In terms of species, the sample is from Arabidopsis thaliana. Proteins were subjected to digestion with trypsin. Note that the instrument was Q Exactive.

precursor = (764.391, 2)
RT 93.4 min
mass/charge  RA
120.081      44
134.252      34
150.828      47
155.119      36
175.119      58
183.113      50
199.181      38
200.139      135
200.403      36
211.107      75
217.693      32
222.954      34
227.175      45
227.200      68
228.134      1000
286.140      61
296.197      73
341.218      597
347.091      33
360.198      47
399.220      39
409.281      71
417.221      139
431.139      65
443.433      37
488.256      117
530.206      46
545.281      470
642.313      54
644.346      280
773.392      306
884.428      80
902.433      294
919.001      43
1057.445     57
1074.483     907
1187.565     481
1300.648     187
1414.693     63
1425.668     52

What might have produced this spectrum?
INLLD[Carbamidomethyl]EEVGAGGQR
Assignment confidence: 0.90

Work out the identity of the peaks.
175.119 [y1]; 199.181 [internal LL-28]; 200.139 [a2]; 211.107 [b2-17]; 227.175 [internal LL]; 228.134 [b2]; 286.140 [internal LD[Carbamidomethyl]]; 341.218 [b3]; 360.198 [y3]; 417.221 [y4]; 431.139 [internal D[Carbamidomethyl]EE]; 488.256 [y5]; 530.206 [internal D[Carbamidomethyl]EEV]; 545.281 [y6]; 642.313 [y12-17^2]; 644.346 [y7]; 773.392 [y8]; 884.428 [b7]; 902.433 [y9]; 1057.445 [y10-17]; 1074.483 [y10]; 1187.565 [y11]; 1300.648 [y12]; 1414.693 [y13]

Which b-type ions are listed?
b2, b3 and b7.

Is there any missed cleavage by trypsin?
Missed sites: 0.

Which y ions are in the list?
y1, y3, y4, y5, y6, y7, y8, y9, y10, y11, y12 and y13.